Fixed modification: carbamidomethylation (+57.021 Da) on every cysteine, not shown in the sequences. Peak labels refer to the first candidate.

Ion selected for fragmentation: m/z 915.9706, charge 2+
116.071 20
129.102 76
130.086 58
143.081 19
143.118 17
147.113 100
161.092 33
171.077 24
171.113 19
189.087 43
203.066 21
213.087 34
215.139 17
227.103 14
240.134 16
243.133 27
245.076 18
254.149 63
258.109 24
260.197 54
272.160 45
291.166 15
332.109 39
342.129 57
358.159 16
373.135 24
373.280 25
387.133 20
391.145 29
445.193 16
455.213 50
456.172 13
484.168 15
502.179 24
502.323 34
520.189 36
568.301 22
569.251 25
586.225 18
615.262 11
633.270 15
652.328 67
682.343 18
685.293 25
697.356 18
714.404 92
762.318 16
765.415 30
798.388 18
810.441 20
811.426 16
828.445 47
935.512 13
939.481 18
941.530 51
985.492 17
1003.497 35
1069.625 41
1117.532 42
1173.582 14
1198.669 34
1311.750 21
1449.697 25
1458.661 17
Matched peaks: 147.113 y1, 260.197 y2, 373.280 y3, 502.323 y4, 714.404 y6, 828.445 y7, 941.530 y8, 1069.625 y9, 1198.669 y10, 1311.750 y11, 189.087 b2, 391.145 b4, 520.189 b5, 633.270 b6, 762.318 b7, 1003.497 b9, 1117.532 b10, 1458.661 b13, 129.102 y1-H2O, 130.086 y1-NH3, 810.441 y7-H2O, 811.426 y7-NH3, 171.077 b2-H2O, 258.109 b3-H2O, 373.135 b4-H2O, 502.179 b5-H2O, 615.262 b6-H2O, 985.492 b9-H2O, 161.092 a2, 203.066 internal SD, 213.087 internal PD, 215.139 internal EL-CO, 243.133 internal EL, 245.076 internal DE, 332.109 internal SDE, 342.129 internal PDE, 358.159 internal DEL, 445.193 internal SDEL, 455.213 internal PDEL, 456.172 internal NPDE, 568.301 internal PDELI
Assignment: STSDELEKLNPDELIK (99%)
Formula: C78H131N19O31
Error: +0.4 ppm
Share of listed intensity explained: 72%
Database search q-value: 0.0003
Protein match: Uncharacterized protein (PTTT1_LOCUS43902, A0A8J9SF46)
Protein positions: 74-89
Neutral mass: 1829.927 Da
Residues the ladder does not order: S1-T2, S3-D4, P11-D12

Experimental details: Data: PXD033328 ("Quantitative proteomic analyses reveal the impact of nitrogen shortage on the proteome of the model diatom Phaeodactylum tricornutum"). Sample species: Phaeodactylum tricornutum. Recorded for this sample: strain: Pt1 CCMP2561; material: cells; time: 7 days. Protease used: trypsin. Fragmentation was carried out by HCD, with Q Exactive HF as the instrument.